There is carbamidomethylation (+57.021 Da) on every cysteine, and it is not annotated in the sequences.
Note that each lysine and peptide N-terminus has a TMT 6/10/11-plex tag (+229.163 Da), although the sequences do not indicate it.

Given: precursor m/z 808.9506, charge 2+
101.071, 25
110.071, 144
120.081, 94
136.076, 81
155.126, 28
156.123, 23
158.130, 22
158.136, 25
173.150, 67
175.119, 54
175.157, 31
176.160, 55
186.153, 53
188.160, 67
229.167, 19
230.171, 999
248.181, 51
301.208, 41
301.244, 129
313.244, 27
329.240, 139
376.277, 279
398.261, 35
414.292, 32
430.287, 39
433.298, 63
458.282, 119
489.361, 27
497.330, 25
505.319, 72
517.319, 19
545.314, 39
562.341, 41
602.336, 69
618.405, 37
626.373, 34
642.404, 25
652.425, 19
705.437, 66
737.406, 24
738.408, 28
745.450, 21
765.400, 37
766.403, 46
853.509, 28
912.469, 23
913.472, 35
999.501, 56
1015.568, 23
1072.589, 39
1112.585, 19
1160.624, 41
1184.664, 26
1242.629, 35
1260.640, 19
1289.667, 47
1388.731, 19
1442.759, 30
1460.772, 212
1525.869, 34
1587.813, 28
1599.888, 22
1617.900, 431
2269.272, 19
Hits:
- VESGYFSLEK (confident)
Mods: only the fixed ones; Chemical formula: C69[13C]8H119N13[15N]2O22; Theoretical neutral mass: 1615.8863 Da; Error: +0.2 ppm; Cleavages seen: 9 of 9; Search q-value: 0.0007; From protein: Myosin phosphatase Rho-interacting protein (MPRIP, Q6WCQ1)
Fragment assignments: 376.277 = y1 +K | 505.319 = y2 +E | 618.405 = y3 +L | 705.437 = y4 +S | 1015.568 = y6 +YF | 1072.589 = y7 +G | 329.240 = b1 +V | 458.282 = b2 +E | 545.314 = b3 +S | 602.336 = b4 +G | 765.400 = b5 +Y | 912.469 = b6 +F | 999.501 = b7 +S | 1112.585 = b8 +L | 301.244 = a1 | 430.287 = a2 | 517.319 = a3 | 737.406 = a5 | 120.081 = F immonium | 136.076 = Y immonium | 230.171 = tag ion

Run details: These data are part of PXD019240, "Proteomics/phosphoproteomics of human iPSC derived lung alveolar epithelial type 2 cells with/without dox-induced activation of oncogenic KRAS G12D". Sample origin: Homo sapiens. Enzyme: trypsin. Instrument used: Q Exactive HF-X. Where isotope peaks gave a fragment's charge, it was converted to its singly charged m/z.